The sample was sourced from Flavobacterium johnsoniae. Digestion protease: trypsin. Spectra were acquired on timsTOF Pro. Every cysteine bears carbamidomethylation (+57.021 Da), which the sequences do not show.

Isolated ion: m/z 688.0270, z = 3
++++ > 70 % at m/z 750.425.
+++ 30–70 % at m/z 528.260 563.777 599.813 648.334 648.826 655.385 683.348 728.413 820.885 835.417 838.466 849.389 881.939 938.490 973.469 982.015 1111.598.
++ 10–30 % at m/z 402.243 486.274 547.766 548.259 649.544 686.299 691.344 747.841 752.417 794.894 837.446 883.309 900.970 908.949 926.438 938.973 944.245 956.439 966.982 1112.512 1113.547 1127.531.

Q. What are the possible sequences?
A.
1) VSLTGRNPDDGISMIPYVK 0.99

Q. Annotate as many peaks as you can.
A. 750.425 y6, 938.490 y17^2, 881.939 y16^2, 528.260 b10^2, 973.469 y18-17^2, 982.015 y18^2, 728.413 b7, 908.949 b17^2, 548.259 b11-17^2, 837.446 y7, 547.766 b11-18^2, 1112.512 b11

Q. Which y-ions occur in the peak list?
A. y6, y7, y16, y17 and y18.